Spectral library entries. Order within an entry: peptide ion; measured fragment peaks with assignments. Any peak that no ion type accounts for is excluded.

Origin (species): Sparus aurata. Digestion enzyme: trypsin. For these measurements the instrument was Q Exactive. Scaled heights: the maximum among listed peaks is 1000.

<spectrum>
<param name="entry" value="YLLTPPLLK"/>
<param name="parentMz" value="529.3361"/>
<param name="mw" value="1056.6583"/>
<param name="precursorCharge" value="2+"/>
<masses>74.060 84.081 86.097 129.102 130.086 136.075 147.112 187.143 195.112 197.128 199.179 211.143 215.138 227.174 249.158 260.196 277.153 308.195 421.279 439.288 470.331 567.383 668.429 763.503 781.513</masses>
<heights>36 130 1000 119 68 654 111 124 21 41 38 22 81 27 473 26 173 37 42 42 52 337 89 25 86</heights>
<assignment>"immonium T" "immonium K-NH3" "immonium L/I" "y1-H2O" "y1-NH3" "immonium Y" "y1" "internal-LT-CO" "internal-PP" "internal-LT-H2O" "internal-LL-CO" "internal-PL" "internal-LT" "internal-LL" "a2" "y2" "b2" "internal-PPL" "internal-PPLL" "y8-NH3(2+)" "y4" "y5" "y6" "y7-H2O" "y7"</assignment>
</spectrum>
How sure: 99%

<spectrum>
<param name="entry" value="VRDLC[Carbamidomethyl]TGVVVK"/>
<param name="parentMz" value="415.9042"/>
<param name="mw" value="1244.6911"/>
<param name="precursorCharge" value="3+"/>
<masses>88.039 120.080 129.102 130.085 133.042 147.112 177.101 239.149 246.180 256.164 258.143 345.247 371.201 444.315 456.290 484.284 501.336 602.385 644.314</masses>
<heights>125 351 1000 409 404 811 82 77 309 174 190 250 564 105 132 431 189 190 98</heights>
<assignment>"immonium D" "b2-NH3(2+)" "y1-H2O" "y1-NH3" "immonium C(cam)" "y1" "b3-H2O(2+)" "b2-NH3" "y2" "internal-GVV" "internal-TGV" "y3" "b3" "y4" "a4" "b4" "y5" "y6" "b5"</assignment>
</spectrum>
How sure: 99%

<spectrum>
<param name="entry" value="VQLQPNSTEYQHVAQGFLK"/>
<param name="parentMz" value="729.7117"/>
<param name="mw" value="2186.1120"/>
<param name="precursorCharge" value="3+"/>
<masses>200.138 211.107 212.102 228.133 242.149 260.195 341.217 464.286 592.344 663.378 762.450 811.398 851.414 859.924 899.505 914.954 915.445 1027.564 1190.622 1319.671 1507.741 1718.846</masses>
<heights>315 280 124 1000 160 81 184 89 50 146 68 77 92 492 148 50 157 46 87 46 52 92</heights>
<assignment>"a2" "b2-NH3" "internal-PN" "b2" "internal-QL" "y2" "b3" "y4" "y5" "y6" "y7" "y14(2+)" "b8-NH3" "y15(2+)" "y8" "y16-H2O(2+)" "y16-NH3(2+)" "y9" "y10" "y11" "y13" "y15"</assignment>
</spectrum>
How sure: 99%